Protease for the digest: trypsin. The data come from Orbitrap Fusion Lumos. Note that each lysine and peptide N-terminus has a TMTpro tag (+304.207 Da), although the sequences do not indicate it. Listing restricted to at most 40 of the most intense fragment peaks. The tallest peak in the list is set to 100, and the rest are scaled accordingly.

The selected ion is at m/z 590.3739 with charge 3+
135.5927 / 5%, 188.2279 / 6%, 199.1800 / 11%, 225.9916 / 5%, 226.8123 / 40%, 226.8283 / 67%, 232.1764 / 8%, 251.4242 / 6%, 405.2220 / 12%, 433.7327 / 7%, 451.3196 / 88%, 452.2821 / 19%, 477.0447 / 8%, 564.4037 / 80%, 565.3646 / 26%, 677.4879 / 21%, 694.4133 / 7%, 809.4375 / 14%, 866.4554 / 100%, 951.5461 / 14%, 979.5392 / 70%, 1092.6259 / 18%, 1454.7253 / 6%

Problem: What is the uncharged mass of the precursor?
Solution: By the relation M = (m/z − 1.00728) × 3, M is 1768.100 Da.

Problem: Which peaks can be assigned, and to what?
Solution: 866.4554 (b5); 451.3196 (y1); 564.4037 (y2); 979.5392 (b6); 565.3646 (b2); 677.4879 (y3); 452.2821 (b1); 1092.6259 (b7); 951.5461 (a6); 809.4375 (b4); 694.4133 (b3)

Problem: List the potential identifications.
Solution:
1) FIEDGLLLIK, firm

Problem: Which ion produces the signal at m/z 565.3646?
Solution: The peak at m/z 565.3646 is the ion b2, which here means the first 2 residues (FI), charge 1+.

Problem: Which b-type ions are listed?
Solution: b1, b2, b3, b4, b5, b6 and b7.

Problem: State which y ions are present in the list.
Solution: y1, y2 and y3.